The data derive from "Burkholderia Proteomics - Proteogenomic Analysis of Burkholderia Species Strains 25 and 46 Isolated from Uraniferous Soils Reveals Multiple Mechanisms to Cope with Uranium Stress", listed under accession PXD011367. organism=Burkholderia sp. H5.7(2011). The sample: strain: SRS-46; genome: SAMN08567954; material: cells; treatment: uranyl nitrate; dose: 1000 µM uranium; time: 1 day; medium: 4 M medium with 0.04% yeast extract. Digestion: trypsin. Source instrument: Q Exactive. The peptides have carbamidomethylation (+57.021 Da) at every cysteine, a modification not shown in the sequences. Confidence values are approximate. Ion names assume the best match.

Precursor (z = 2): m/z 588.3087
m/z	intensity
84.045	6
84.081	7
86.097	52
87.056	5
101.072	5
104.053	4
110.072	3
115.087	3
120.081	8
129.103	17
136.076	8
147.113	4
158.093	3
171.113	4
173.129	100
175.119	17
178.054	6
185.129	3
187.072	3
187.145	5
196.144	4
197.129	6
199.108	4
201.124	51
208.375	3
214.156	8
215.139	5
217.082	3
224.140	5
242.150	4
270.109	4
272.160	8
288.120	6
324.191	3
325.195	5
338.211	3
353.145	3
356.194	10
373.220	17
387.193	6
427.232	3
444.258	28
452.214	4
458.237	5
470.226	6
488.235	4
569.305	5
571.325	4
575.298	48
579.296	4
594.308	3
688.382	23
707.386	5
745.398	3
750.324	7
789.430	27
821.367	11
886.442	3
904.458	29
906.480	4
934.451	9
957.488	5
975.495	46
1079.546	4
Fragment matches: {"86.097": "immonium L/I", "104.053": "immonium M", "158.093": "y1-NH3", "171.113": "internal PT-CO", "173.129": "a2", "175.119": "y1", "185.129": "internal LA", "187.072": "internal AD", "187.145": "internal TL-CO", "197.129": "internal TL-H2O", "199.108": "internal PT", "201.124": "b2", "215.139": "internal TL", "217.082": "internal DT", "270.109": "internal ADT-H2O", "272.160": "b3", "288.120": "internal ADT", "356.194": "y3-NH3", "373.220": "y3", "427.232": "y4-NH3", "444.258": "y4", "470.226": "b5-H2O", "488.235": "b5", "575.298": "y5", "688.382": "y6", "789.430": "y7", "886.442": "y8-H2O", "904.458": "y8", "957.488": "y9-H2O", "975.495": "y9"}
Rank 1: SLADTLMAPTR
Assignment confidence: high, 99%
Lower-ranked matches: n/a
Mods: none
Monoisotopic mass: 1174.6016 Da
Share of listed intensity explained: 74%
Cleavages seen: 8 of 10
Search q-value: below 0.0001